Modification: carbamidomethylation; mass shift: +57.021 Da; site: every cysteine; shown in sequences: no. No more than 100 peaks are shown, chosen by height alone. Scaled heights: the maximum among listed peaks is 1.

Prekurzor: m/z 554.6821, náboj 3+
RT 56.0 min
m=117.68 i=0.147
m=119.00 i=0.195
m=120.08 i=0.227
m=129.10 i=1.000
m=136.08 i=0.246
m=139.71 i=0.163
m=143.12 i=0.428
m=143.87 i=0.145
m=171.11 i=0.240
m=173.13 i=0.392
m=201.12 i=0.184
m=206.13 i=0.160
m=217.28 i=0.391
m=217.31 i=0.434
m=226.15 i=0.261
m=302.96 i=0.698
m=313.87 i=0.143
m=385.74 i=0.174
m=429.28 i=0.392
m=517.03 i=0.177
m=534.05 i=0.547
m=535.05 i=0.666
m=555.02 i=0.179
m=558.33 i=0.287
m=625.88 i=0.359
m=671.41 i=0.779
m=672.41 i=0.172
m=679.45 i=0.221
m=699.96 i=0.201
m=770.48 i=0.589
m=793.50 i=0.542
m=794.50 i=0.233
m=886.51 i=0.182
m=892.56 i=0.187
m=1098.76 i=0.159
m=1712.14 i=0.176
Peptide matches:
  GLLKPGLNVVLEGPKK | 99%
Monoisotopic mass: 1661.0240 Da | Error: +0.3 ppm | Protein: Probable rRNA-processing protein EBP2 (EBNA1BP2, Q99848) | Protein positions: 30-45
Fragment ions: y4 = 429.28 | y5 +E = 558.33 | y6 +L = 671.41 | y7 +V = 770.48 | y7 2+ = 385.74 | y12 2+ = 625.88 | b2 +GL = 171.11 | b7 = 679.45 | b8 +N = 793.50 | b9 +V = 892.56 | y1-H2O = 129.10 | a2 = 143.12 | y6 iso1 = 672.41 | b8 iso1 = 794.50

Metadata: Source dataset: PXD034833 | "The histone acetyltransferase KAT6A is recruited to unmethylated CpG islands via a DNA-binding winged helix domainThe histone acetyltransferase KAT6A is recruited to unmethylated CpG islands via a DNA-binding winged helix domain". The material is from Homo sapiens. Recorded for this sample: strain: HEK293; material: cells; extract: FLAG immunoprecipitation. For digestion, trypsin was used. Fragment spectra were generated by HCD and measured on Q Exactive HF.